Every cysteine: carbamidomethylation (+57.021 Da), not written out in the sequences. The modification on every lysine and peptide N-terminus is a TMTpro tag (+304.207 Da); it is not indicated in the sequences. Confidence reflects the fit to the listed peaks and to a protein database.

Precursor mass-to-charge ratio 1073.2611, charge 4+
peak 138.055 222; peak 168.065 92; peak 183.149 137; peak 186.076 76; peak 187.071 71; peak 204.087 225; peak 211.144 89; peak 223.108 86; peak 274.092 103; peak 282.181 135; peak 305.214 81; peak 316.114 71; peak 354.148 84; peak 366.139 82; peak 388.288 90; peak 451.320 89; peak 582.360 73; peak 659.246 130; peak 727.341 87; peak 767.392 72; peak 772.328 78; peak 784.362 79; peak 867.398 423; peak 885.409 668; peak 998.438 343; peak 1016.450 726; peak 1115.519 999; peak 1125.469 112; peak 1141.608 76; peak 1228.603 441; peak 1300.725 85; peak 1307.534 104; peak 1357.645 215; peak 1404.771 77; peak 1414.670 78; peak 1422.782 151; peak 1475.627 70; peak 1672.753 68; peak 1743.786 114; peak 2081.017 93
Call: DFCGTMVIEGEEAPIAYTLDDTKPDGSCAAIMGF
Confidence in the match: strong
Precursor mass error: -0.5 ppm
Taxon: Rattus norvegicus
Measured neutral mass: 4289.015 Da
Stretches of unproven order: D1-C3, P14-K23, P24-I31, G33-F34
Fragment assignments: 183.15 PI-28 internal, 187.07 EG internal, 211.14 PI internal, 223.11 y2, 282.18 API internal, 305.21 cleaved tag, 316.11 EGE internal, 354.15 y3, 727.34 b3, 784.36 b4, 867.40 b5-18, 885.41 b5, 998.44 b6-18, 1016.45 b6, 1115.52 b7, 1125.47 y11, 1228.60 b8, 1357.65 b9, 1414.67 b10, 1672.75 b12, 1743.79 b13

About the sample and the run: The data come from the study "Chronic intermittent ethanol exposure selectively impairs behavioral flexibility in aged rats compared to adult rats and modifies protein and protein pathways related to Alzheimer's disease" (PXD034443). Source species: Rattus norvegicus. Experimental condition: material: hippocampus; time: aged (70 weeks old at start); tmt mix: ethanol gavage and water gavage rats; fraction: 18. Proteins were subjected to digestion with trypsin. Instrument | Q Exactive HF.